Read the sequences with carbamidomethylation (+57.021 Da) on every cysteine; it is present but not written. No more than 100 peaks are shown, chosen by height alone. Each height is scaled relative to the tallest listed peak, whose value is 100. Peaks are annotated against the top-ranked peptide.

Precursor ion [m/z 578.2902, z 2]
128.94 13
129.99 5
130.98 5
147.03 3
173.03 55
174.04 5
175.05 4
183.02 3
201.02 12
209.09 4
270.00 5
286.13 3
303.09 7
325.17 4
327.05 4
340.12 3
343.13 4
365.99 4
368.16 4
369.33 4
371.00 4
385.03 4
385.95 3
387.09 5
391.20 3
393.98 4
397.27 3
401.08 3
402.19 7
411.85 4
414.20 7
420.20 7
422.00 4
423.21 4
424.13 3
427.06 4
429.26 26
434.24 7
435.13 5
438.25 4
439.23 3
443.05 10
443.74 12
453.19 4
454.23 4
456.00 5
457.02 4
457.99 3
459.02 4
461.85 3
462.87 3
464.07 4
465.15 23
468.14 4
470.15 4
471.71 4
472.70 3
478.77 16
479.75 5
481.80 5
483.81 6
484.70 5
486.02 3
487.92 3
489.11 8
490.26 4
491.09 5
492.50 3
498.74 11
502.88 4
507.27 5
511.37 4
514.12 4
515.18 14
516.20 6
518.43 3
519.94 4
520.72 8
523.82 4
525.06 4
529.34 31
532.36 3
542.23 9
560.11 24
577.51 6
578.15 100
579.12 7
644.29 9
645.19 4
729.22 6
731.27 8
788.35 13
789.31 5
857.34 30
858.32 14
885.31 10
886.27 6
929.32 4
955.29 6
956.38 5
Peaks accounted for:
147.03	y1
303.09	y2
402.19	y3
515.18	y4
644.29	y5
731.27	y6
788.35	y7
955.29	y8
201.02	b2
368.16	b3
128.94	y1-H2O
286.13	y2-NH3
857.34	y8-H3PO4
429.26	y8-H3PO4^2
183.02	b2-H2O
270.00	b3-H3PO4
327.05	b4-H3PO4
173.03	a2
529.34	precursor-H3PO4^2
516.20	y4 M+1
645.19	y5 M+1
789.31	y7 M+1
858.32	y8-H3PO4 M+1
Best hit: TVS[+79.9663]GSEIVRK
Estimated probability: 98%
Alternatives: nothing close
PTMs: phosphorylation on S3; Elemental formula: C45H83N14O19P; Mass error: -3.3 ppm; Explained intensity: 35%; From protein: Protein REVEILLE 8 (RVE8, Q8RWU3); Protein positions: 194-203; Organism: Arabidopsis thaliana; Neutral mass: 1154.566 Da; Order not fixed by the main ion series: T1-V2

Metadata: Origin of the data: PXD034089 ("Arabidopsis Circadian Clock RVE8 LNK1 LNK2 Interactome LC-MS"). The material is from Arabidopsis thaliana. Experimental condition: material: seedlings; medium: half-strength Murashige and Skoog agar with 1% sucrose; setting: 12 h light:12 h dark, 22 °C; treatment: RVE8-HFC bait; genotype: RVE8p::RVE8-HFC in rve8-1 mutant; time: ZT5. The instrument used was Orbitrap Fusion Lumos. The fragment scans are low resolution (about ±0.5 m/z).